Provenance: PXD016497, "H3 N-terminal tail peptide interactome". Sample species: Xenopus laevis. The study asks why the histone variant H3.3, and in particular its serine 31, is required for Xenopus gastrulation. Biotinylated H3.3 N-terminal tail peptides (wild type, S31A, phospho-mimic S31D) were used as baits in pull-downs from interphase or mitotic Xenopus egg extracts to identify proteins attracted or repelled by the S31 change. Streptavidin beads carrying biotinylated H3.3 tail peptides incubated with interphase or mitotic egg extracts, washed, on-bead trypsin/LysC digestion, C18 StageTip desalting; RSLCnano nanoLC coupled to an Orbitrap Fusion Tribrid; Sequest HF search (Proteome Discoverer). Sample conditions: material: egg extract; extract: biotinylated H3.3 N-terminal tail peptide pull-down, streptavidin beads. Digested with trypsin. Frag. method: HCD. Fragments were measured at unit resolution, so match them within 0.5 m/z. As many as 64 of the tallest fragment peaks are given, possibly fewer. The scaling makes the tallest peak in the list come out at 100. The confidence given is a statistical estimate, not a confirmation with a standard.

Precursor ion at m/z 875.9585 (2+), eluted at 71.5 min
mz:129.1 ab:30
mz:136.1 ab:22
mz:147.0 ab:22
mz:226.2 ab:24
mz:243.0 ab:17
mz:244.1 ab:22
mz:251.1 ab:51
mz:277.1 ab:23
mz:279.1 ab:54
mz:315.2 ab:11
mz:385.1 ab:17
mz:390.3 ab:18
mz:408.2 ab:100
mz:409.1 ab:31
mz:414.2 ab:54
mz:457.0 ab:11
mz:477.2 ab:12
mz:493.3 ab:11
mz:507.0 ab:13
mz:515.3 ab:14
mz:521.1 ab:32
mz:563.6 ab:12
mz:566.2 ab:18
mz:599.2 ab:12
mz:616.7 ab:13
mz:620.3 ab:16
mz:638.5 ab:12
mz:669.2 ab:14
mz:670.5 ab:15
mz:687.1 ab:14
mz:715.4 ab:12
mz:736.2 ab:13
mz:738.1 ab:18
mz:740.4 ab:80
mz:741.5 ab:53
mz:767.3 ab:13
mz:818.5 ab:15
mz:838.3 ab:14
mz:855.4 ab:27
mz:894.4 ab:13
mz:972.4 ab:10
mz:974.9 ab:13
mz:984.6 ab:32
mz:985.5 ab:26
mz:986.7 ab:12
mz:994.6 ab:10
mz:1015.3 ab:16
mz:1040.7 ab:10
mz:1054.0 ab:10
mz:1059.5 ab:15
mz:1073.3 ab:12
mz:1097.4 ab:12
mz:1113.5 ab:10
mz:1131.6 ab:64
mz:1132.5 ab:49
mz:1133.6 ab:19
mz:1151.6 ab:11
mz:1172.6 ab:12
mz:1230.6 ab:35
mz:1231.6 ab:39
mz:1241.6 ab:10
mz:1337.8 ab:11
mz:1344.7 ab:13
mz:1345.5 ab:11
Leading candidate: MFEIVFEDPKTPGLK
Estimated confidence: very strong
Could also be: none close
Modified residues: none
Precursor mass error: +0.7 ppm
Matched intensity: 53%
Bonds covered: 10 of 14
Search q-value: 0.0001
Measured neutral mass: 1749.902 Da
Residues whose order the peaks leave open: M1-F2, P9-K10, P12-L14
Peak identities:
mz:129.1 ab:30 <y1-18>
mz:136.1 ab:22 <unknown>
mz:147.0 ab:22 <y1>
mz:226.2 ab:24 <unknown>
mz:243.0 ab:17 <unknown>
mz:244.1 ab:22 <unknown>
mz:251.1 ab:51 <a2>
mz:277.1 ab:23 <unknown>
mz:279.1 ab:54 <b2>
mz:315.2 ab:11 <unknown>
mz:385.1 ab:17 <unknown>
mz:390.3 ab:18 <unknown>
mz:408.2 ab:100 <b3>
mz:409.1 ab:31 <b3 isotope>
mz:414.2 ab:54 <y4>
mz:457.0 ab:11 <unknown>
mz:477.2 ab:12 <unknown>
mz:493.3 ab:11 <a4 or y9^2+>
mz:507.0 ab:13 <unknown>
mz:515.3 ab:14 <y5>
mz:521.1 ab:32 <b4>
mz:563.6 ab:12 <unknown>
mz:566.2 ab:18 <y10^2+>
mz:599.2 ab:12 <unknown>
mz:616.7 ab:13 <unknown>
mz:620.3 ab:16 <b5>
mz:638.5 ab:12 <unknown>
mz:669.2 ab:14 <b11^2+>
mz:670.5 ab:15 <unknown>
mz:687.1 ab:14 <unknown>
mz:715.4 ab:12 <unknown>
mz:736.2 ab:13 <unknown>
mz:738.1 ab:18 <unknown>
mz:740.4 ab:80 <y7>
mz:741.5 ab:53 <unknown>
mz:767.3 ab:13 <b6>
mz:818.5 ab:15 <unknown>
mz:838.3 ab:14 <unknown>
mz:855.4 ab:27 <y8>
mz:894.4 ab:13 <unknown>
mz:972.4 ab:10 <unknown>
mz:974.9 ab:13 <unknown>
mz:984.6 ab:32 <y9>
mz:985.5 ab:26 <unknown>
mz:986.7 ab:12 <unknown>
mz:994.6 ab:10 <unknown>
mz:1015.3 ab:16 <unknown>
mz:1040.7 ab:10 <unknown>
mz:1054.0 ab:10 <unknown>
mz:1059.5 ab:15 <unknown>
mz:1073.3 ab:12 <unknown>
mz:1097.4 ab:12 <unknown>
mz:1113.5 ab:10 <y10-18>
mz:1131.6 ab:64 <y10>
mz:1132.5 ab:49 <y10 isotope>
mz:1133.6 ab:19 <unknown>
mz:1151.6 ab:11 <unknown>
mz:1172.6 ab:12 <unknown>
mz:1230.6 ab:35 <y11>
mz:1231.6 ab:39 <unknown>
mz:1241.6 ab:10 <unknown>
mz:1337.8 ab:11 <unknown>
mz:1344.7 ab:13 <unknown>
mz:1345.5 ab:11 <unknown>